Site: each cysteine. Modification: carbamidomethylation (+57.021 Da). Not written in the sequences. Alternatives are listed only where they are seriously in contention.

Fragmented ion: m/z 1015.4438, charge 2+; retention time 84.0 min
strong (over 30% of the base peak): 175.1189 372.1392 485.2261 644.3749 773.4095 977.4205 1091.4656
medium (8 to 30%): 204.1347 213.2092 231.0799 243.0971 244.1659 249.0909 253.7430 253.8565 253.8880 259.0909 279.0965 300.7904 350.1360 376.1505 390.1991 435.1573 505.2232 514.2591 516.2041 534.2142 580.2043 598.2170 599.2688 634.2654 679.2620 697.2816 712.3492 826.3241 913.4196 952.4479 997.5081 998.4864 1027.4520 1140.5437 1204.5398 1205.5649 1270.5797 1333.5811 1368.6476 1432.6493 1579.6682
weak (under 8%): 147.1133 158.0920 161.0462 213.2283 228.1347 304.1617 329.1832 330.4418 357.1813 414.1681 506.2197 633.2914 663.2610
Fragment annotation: 147.11 is y1 +K, 204.13 is y2 +G, 390.20 is y4 +AD, 505.22 is y5 +D, 634.27 is y6 +E, 977.42 is y9 +PM[+15.9949]V, 1091.47 is y10 +N, 1204.54 is y11 +I, 1333.58 is y12 +E, 1432.65 is y13 +V, 1579.67 is y14 +M[+15.9949], 279.10 is b2 +YD, 350.14 is b3 +A, 598.22 is b5 +TM[+15.9949], 697.28 is b6 +V, 826.32 is b7 +E, 913.42 is y9-CH4SO, 1140.54 is y11-CH4SO, 534.21 is b5-CH4SO, 580.20 is b5-H2O, 679.26 is b6-H2O, 376.15 is M[+15.9949]VE internal
Best candidate: YDATM[+15.9949]VEINPM[+15.9949]VEDADGK [0.99]
Mods: oxidation on M5 and oxidation on M11
Molecular formula: C84H132N20O34S2
Error: +3.7 ppm
Matched intensity: 40%
Cleavages seen: 13 of 17
Neutral mass: 2028.873 Da

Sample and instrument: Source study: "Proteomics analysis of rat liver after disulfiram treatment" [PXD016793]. Organism: Rattus norvegicus. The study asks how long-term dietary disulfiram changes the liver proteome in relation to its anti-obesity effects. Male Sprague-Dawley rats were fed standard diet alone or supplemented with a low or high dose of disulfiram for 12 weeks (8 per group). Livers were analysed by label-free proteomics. Recorded for this sample: strain: Sprague-Dawley; material: liver; treatment: disulfiram; dose: 100 mg/kg body weight; medium: standard diet; time: 12 weeks. Protein cleavage by trypsin. Instrument used: Q Exactive. Fragmentation used: HCD.